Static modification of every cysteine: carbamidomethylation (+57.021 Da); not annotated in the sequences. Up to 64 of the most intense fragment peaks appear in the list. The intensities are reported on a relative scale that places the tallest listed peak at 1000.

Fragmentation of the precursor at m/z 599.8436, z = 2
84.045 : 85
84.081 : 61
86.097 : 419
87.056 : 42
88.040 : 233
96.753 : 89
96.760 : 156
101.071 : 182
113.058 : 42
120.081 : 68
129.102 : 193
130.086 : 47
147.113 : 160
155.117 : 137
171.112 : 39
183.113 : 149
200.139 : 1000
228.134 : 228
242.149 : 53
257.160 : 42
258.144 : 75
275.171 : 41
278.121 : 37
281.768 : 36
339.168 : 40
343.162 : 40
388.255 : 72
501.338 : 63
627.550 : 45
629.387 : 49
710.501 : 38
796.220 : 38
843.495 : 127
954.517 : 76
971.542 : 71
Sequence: NLQDVQIIQK 0.99
Modifications: none; Calculated monoisotopic mass: 1197.6717 Da; Error: +0.8 ppm; Explained intensity: 78%; From protein: inositol-polyphosphate 5-phosphatase (TRIADDRAFT_31282, B3S8V9); Position in protein: 95-104; Order not shown by the fragments: N1-L2, D4-Q6
What each peak is: y1 at 147.113, y2 at 275.171, y3 at 388.255, y4 at 501.338, y7 at 843.495, y8 at 971.542, b2 at 228.134, y1-H2O at 129.102, y1-NH3 at 130.086, y2-H2O at 257.160, y2-NH3 at 258.144, y8-NH3 at 954.517, b3-NH3 at 339.168, a1 at 87.056, a2 at 200.139, LQ internal at 242.149, QDV internal at 343.162, immonium Q-NH3 at 84.045, immonium K-NH3 at 84.081, immonium L/I at 86.097, immonium D at 88.040, immonium Q at 101.071

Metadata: Species sampled: Trichoplax sp. H2. Sample details: material: whole animals. Protein cleavage by trypsin. Fragmentation: HCD; instrument: Q Exactive.